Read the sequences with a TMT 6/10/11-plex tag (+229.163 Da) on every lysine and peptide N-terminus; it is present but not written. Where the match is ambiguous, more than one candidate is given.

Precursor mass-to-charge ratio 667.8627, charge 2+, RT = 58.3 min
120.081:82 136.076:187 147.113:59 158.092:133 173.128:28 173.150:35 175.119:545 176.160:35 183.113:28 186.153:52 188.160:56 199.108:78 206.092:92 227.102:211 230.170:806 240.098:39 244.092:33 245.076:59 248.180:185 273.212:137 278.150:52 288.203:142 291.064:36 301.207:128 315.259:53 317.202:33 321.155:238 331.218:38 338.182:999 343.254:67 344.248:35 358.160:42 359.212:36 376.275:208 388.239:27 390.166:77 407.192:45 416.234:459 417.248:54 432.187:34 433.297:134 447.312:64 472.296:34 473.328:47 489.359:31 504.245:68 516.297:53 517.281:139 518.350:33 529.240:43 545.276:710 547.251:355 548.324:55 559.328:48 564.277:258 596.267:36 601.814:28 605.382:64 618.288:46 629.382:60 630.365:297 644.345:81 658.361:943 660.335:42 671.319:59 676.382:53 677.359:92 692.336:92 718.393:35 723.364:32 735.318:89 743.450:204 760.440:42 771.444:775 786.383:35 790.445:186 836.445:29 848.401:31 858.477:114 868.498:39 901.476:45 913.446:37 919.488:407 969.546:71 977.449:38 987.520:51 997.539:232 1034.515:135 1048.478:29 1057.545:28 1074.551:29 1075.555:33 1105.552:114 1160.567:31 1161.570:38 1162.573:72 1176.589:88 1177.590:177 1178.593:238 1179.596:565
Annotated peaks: immonium Y at 136.076, y(1)-NH3 at 158.092, y(1) at 175.119, PE-CO internal at 199.108, PE internal at 227.102, intact tag at 230.170, DE internal at 245.076, a(1) at 273.212, b(1) at 301.207, y(2)-NH3 at 321.155, y(2) at 338.182, DEL internal at 358.160, a(2) at 388.239, PEY internal at 390.166, b(2) at 416.234, a(3) at 517.281, b(3) at 545.276, y(4)-NH3 at 547.251, y(4) at 564.277, a(4) at 630.365, b(4) at 658.361, y(5)-NH3 at 660.335, y(5) at 677.359, a(5) at 743.450, b(5) at 771.444, y(6) at 790.445, b(6) at 868.498, y(7)-H2O at 901.476, y(7) at 919.488, a(7) at 969.546, b(7) at 997.539, y(8) at 1034.515
Matches:
1. ADELLPEYR	0.99
Chemical formula: C57[13C]4H96N13[15N]O19; Error: +2.1 ppm; Bond coverage: 8 of 8; From protein: Small ribosomal subunit protein uS15m (bonsai, Q8WTC1); Protein positions: 54-62; Protein's organism: Drosophila melanogaster; Order not shown by the fragments: none

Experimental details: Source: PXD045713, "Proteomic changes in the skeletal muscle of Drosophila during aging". Origin (species): Drosophila melanogaster. Conditions of this sample: run type: fraction series; strain: w1118; material: thorax (skeletal muscle), male; mixed conditions: age 1 week and 8 weeks; fraction: 6. Digested with trypsin. Acquisition: HCD on Orbitrap Fusion.